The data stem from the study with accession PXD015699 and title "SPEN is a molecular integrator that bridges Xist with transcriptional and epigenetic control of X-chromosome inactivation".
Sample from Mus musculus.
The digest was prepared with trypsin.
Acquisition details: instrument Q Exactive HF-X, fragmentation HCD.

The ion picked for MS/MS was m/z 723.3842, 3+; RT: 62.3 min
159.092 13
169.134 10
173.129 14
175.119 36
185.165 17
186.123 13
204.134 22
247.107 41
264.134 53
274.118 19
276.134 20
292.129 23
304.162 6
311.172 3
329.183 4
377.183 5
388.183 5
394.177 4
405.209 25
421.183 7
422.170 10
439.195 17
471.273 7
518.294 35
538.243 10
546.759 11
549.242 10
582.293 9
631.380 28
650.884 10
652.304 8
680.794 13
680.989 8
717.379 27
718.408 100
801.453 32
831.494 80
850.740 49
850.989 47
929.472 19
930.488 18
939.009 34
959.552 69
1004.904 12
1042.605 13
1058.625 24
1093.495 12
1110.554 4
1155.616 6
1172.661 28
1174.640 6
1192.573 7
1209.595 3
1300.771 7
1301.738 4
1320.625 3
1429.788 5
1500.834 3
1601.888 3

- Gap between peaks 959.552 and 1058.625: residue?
  For a gap of 99.073, the match is valine (V), with residue mass 99.068.

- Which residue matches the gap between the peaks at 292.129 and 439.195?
  The residue mass of phenylalanine (F) is 147.068, which matches the gap of 147.066.

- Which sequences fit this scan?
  {"QYFQTAEKNVQLSLLTER": "high, 99%"}

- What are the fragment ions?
  y1: 175.12
a2: 264.13
b2-H2O: 274.12
int(FQ): 276.13
b2: 292.13
y2: 304.16
int(AEK-H2O): 311.17
int(AEK): 329.18
int(FQT): 377.18
y3-NH3: 388.18
y3: 405.21
b3-H2O: 421.18
b3-NH3: 422.17
b3: 439.20
y8-H2O^2: 471.27
y4: 518.29
b9-H2O^2: 546.76
b4-H2O: 549.24
y5: 631.38
y11^2: 650.88
precursor-H2O^3: 717.38
y6: 718.41
y14^2: 801.45
y7: 831.49
y16-NH3^2: 930.49
y16^2: 939.01
y8: 959.55
y9: 1058.63
b9-NH3: 1093.50
y10: 1172.66
b10-NH3: 1192.57
b10: 1209.60
y11: 1300.77
b11-NH3: 1320.63
y12: 1429.79
y13: 1500.83
y14: 1601.89

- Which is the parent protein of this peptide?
  Double-strand break repair protein MRE11 (Mre11, Q61216), residues 436 to 453.

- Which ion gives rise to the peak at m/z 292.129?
  The peak at m/z 292.129 is assigned to b2, which represents the first 2 residues (QY), charge 1+.